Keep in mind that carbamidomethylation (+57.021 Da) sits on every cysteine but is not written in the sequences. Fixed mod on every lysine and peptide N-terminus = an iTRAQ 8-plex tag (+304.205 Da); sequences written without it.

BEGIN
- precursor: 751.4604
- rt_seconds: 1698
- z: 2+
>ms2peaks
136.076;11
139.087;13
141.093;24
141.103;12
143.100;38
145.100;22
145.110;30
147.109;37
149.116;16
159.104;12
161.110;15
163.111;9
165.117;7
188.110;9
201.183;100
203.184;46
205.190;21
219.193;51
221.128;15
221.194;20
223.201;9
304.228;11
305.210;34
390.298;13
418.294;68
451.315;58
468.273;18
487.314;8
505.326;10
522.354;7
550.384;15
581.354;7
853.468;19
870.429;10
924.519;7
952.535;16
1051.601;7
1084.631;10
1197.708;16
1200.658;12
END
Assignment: ISFSNVVK - 99%
Modified residues: only the fixed ones
Error: -4.2 ppm
Intensity explained: 30%
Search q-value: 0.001
Protein: arsenite-transporting ATPase (MAE_37190, B0JNW1)
Neutral mass: 1500.906 Da
Marked peaks: y(1) = 451.315, y(2) = 550.384, y(7) = 1084.631, b(1) = 418.294, b(2) = 505.326, b(5) = 853.468, b(6) = 952.535, b(7) = 1051.601, b(2)-18 = 487.314, a(1) = 390.298, intact tag = 305.210

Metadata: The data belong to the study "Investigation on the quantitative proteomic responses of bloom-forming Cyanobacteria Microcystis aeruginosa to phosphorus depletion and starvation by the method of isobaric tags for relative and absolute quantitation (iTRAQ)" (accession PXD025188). Sample organism: Microcystis aeruginosa. Experimental condition: strain: FACHB-905; material: cells; medium: BG-11 with varied phosphorus; time: 7 days; mixed conditions: phosphorus 5.4 mg/L (2 replicates), 0.054 mg/L (3 replicates), 0 mg/L (3 replicates); fraction: SCX fraction 7. Proteolysis was carried out with trypsin. The peptide ions were fragmented by HCD; the mass spectrometer was Q Exactive HF.